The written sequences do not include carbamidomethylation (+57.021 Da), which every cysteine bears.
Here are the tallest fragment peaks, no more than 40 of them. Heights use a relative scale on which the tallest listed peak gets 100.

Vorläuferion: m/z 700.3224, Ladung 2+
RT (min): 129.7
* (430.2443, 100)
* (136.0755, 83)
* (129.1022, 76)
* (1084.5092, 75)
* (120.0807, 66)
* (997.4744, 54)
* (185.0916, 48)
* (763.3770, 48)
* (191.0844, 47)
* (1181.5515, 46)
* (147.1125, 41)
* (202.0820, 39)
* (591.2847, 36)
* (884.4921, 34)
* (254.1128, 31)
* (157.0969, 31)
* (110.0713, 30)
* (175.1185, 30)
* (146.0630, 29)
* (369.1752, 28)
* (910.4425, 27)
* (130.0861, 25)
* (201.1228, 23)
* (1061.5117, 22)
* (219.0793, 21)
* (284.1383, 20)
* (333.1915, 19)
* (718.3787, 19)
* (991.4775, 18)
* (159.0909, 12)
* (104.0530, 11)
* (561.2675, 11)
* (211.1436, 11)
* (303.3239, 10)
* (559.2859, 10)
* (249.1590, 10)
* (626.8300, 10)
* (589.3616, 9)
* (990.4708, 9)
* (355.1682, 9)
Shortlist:
#1 MSPSSFGFEPWK 99%
Molecular formula: C66H90N14O18S; Calculated monoisotopic mass: 1398.6278 Da; Bond coverage: 9 of 11; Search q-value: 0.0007; Observed mass: 1398.630 Da; Order taken from the database: M1-S2, G7-F8
Labelled peaks:
* (430.2443, 100) [y3]
* (136.0755, 83) [none]
* (129.1022, 76) [y1-H2O]
* (1084.5092, 75) [y9]
* (120.0807, 66) [imm F]
* (997.4744, 54) [y8]
* (185.0916, 48) [internal SP]
* (763.3770, 48) [y6]
* (191.0844, 47) [a2]
* (1181.5515, 46) [y10]
* (147.1125, 41) [y1]
* (202.0820, 39) [none]
* (591.2847, 36) [y10^2]
* (884.4921, 34) [none]
* (254.1128, 31) [none]
* (157.0969, 31) [internal SP-CO]
* (110.0713, 30) [none]
* (175.1185, 30) [none]
* (146.0630, 29) [none]
* (369.1752, 28) [none]
* (910.4425, 27) [y7]
* (130.0861, 25) [y1-NH3]
* (201.1228, 23) [none]
* (1061.5117, 22) [none]
* (219.0793, 21) [b2]
* (284.1383, 20) [internal PW]
* (333.1915, 19) [y2]
* (718.3787, 19) [none]
* (991.4775, 18) [none]
* (159.0909, 12) [imm W]
* (104.0530, 11) [imm M]
* (561.2675, 11) [none]
* (211.1436, 11) [none]
* (303.3239, 10) [none]
* (559.2859, 10) [y4]
* (249.1590, 10) [none]
* (626.8300, 10) [none]
* (589.3616, 9) [none]
* (990.4708, 9) [none]
* (355.1682, 9) [none]

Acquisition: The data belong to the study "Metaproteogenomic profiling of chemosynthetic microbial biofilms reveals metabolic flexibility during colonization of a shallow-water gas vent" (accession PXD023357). Recorded for this sample: organism: microbial mat metagenome (Epsilon- and Gammaproteobacteria); material: filamentous microbial biofilm; setting: shallow-water marine gas vent, about 3 m depth; extract: total protein, Laemmli buffer and urea, in-gel trypsin digest; method: label-free nanoLC-MS/MS, C18, Q Exactive HF, data-dependent acquisition. The protein sample was treated with trypsin for digestion.